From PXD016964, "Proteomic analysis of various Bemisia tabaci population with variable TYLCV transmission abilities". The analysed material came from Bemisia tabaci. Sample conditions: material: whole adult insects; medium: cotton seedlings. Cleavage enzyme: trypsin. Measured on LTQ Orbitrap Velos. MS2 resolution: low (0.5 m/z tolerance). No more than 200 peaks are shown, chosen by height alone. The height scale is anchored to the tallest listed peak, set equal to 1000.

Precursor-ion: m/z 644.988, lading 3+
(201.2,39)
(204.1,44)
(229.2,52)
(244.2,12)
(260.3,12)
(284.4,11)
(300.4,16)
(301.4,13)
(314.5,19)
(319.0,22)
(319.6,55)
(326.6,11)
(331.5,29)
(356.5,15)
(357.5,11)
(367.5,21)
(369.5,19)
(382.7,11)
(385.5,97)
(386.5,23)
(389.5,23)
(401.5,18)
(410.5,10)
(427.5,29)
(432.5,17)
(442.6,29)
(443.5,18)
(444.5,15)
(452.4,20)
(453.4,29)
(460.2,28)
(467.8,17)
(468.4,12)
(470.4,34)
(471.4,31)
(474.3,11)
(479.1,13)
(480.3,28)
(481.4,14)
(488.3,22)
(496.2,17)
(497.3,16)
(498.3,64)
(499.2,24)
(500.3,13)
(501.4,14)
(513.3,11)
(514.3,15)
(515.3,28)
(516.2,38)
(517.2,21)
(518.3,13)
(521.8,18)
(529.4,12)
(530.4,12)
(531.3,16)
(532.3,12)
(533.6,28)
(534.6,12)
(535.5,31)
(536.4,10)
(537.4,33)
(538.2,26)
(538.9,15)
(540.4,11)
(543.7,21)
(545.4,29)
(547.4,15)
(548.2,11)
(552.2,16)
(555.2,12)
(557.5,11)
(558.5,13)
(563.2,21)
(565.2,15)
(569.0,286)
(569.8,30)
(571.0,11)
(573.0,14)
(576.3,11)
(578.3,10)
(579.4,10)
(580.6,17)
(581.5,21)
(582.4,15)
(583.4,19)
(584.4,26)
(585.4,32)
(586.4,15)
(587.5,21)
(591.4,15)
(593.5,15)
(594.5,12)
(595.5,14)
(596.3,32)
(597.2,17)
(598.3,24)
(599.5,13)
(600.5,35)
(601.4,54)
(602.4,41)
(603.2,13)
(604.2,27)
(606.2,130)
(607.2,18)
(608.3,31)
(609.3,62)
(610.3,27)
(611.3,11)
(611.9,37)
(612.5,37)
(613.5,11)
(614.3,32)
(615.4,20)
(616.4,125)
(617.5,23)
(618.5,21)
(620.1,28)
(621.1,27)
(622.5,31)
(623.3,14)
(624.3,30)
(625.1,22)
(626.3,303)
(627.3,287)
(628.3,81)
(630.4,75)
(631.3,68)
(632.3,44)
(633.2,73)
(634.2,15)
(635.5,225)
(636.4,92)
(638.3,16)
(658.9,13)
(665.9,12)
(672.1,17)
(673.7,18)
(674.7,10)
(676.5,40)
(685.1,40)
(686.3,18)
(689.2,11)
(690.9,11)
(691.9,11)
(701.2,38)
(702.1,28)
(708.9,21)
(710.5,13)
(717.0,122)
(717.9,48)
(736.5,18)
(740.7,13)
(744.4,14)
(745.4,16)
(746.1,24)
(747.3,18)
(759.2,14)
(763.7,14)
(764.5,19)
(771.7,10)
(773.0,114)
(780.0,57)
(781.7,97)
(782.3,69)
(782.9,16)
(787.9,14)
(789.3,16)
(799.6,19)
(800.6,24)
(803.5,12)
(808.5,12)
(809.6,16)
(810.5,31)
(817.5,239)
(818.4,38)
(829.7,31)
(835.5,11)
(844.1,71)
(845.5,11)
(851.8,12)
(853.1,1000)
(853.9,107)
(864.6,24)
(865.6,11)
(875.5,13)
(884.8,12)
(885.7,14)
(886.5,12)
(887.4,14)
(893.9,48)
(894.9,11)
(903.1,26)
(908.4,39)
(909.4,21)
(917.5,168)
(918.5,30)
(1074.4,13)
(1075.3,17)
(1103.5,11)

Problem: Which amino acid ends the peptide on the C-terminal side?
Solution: Lysine, K.

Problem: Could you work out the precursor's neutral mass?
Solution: It is 1931.942 Da, since (m/z − 1.00728) × 3 gives that value.

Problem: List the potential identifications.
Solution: VEAAESDKSRNDIEIEK 99%

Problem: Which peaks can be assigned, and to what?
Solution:
| m/z | ion |
|---|---|
| 616.4 | y10 2+ |
| 781.7 | y13 2+ |
| 817.5 | y14 2+ |
| 853.1 | y15 2+ |
| 229.2 | b2 |
| 606.2 | y16-H2O 3+ |
| 201.2 | a2 |
| 773.0 | b14 2+ or y13-H2O 2+ |
| 917.5 | y16 2+ or b9 |

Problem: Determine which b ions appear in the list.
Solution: b2.

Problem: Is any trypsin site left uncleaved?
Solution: Yes; the enzyme missed 2, after K8 and R10.

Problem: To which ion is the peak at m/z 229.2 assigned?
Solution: That peak, m/z 229.2, is b2: the first 2 residues (VE), charge 1+.

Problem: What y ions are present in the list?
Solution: y10, y13, y14 and y15.